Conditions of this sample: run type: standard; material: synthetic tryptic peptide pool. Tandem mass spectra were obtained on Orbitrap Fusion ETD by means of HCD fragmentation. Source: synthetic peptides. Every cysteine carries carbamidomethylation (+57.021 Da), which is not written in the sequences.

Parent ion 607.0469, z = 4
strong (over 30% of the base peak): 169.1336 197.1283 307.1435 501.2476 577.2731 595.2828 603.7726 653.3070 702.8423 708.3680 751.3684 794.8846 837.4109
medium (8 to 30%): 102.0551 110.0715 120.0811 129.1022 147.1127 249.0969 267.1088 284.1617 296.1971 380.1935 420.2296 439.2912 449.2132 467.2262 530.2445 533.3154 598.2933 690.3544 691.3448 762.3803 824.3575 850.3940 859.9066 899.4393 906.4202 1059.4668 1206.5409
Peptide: EHLSQLESPVVFCHNDLLCK - confident
Elemental formula: C105H165N29O33S2 | Calculated mass: 2424.1566 Da | Explained intensity: 93% | Backbone bonds with an ion: 17 of 19 | Residues whose order the peaks leave open: E1-H2, N15-D16
Fragment matches:
mz,ion
751.37,y12(2+)
653.31,y10(2+)
595.28,b5
794.88,y13(2+)
708.37,b6
501.25,y12(3+)
702.84,y11(2+)
577.27,b5-18
307.14,y2
603.77,y9(2+)
197.13,PV internal
837.41,b7
169.13,PV-28 internal
102.06,a1
380.19,b3
1206.54,y9
267.11,b2
899.44,y7
120.08,F immonium
1059.47,y8
147.11,y1
284.16,SPV internal
530.24,y8(2+)
690.35,b6-18
762.38,y6
249.10,b2-18
129.10,y1-18
691.34,b6-17
467.23,b4
110.07,H immonium
296.20,PVV internal
449.21,b4-18
420.23,y3
850.39,y14-18(2+)
533.32,y4